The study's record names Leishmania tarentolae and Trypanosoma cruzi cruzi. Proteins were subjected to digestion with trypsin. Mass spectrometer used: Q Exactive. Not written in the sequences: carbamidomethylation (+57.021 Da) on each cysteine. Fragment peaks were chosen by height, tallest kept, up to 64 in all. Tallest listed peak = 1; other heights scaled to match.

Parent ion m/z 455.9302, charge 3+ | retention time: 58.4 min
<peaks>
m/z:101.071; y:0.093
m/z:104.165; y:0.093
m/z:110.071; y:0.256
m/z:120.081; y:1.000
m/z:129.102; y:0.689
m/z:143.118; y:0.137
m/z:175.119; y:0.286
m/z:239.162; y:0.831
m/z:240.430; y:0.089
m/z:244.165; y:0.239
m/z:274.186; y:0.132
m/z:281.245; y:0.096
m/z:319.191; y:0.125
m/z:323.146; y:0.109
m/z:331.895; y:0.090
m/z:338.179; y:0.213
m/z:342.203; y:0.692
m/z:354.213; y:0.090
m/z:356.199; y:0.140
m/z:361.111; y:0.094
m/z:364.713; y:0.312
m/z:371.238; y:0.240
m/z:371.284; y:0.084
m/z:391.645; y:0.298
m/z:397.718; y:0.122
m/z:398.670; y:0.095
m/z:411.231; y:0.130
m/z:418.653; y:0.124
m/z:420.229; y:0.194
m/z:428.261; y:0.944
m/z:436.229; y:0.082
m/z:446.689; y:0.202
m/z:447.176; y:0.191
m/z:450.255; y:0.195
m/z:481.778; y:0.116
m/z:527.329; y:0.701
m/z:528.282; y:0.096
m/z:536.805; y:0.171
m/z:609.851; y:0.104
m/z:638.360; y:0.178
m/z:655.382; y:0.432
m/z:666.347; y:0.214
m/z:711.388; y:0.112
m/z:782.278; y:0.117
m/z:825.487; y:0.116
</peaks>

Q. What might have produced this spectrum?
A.
  FKQHGIQVGPVR | 0.99

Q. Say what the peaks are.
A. imm F 120.081; y(4) 428.261; y(5) 527.329; y(6) 655.382; y(1) 175.119; imm H 110.071; y(3) 371.238; prec-NH3(3+) 450.255; b(7)(2+) 420.229; y(6)-NH3 638.360; b(6)(2+) 356.199; y(2) 274.186; y(4)-NH3 411.231; y(8) 825.487; y(9)(2+) 481.778; b(6) 711.388; internal-QHG 323.146; y(11)(2+) 609.851; imm Q 101.071; y(3)-NH3 354.213; internal-QHGI 436.229

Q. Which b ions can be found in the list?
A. b6 and b7.

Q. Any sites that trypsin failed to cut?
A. Yes, 1; the enzyme did not cut after K2.